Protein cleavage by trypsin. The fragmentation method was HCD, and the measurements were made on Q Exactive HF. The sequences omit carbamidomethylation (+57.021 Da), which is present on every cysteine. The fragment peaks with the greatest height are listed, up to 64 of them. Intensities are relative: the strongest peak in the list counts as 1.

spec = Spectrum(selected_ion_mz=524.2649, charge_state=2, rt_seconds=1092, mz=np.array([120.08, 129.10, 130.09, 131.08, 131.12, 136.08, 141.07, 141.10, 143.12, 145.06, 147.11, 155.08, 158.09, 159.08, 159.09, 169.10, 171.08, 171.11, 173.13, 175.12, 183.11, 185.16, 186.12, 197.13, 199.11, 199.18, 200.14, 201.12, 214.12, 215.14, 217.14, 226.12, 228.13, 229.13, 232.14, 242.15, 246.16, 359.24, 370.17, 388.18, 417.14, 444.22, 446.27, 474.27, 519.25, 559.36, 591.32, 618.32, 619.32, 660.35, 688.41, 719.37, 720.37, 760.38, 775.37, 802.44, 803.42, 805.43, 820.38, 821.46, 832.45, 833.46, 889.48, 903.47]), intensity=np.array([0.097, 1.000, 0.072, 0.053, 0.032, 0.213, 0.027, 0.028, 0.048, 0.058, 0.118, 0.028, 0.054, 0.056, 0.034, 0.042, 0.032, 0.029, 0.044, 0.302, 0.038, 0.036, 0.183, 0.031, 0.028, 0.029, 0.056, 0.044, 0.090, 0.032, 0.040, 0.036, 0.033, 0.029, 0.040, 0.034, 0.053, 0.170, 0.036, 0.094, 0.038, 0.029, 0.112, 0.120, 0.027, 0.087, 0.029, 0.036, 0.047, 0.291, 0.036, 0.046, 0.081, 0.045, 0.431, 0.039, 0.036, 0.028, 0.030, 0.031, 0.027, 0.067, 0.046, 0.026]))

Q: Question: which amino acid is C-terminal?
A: Residue: arginine (R).

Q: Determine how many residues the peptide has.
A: 9 residues in total.

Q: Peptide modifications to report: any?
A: Negative.

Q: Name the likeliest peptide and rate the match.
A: SGKDWDLAR
ID confidence: confident, 99%

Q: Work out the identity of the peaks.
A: b2+ = 145.06 | y1-NH3+ = 158.09 | imm. W = 159.09 | y1+ = 175.12 | y2-NH3+ = 229.13 | y2+ = 246.16 | y3+ = 359.24 | b4-H2O+ = 370.17 | b4+ = 388.18 | internal DWD = 417.14 | y4+ = 474.27 | y5+ = 660.35 | y6+ = 775.37 | y7+ = 903.47
Looks chimeric with: GTSNELGTIR (2+, m/z 524.28): b2+ = 159.08 | y4+ = 446.27 | y5+ = 559.36 | y7+ = 802.44 | y8+ = 889.48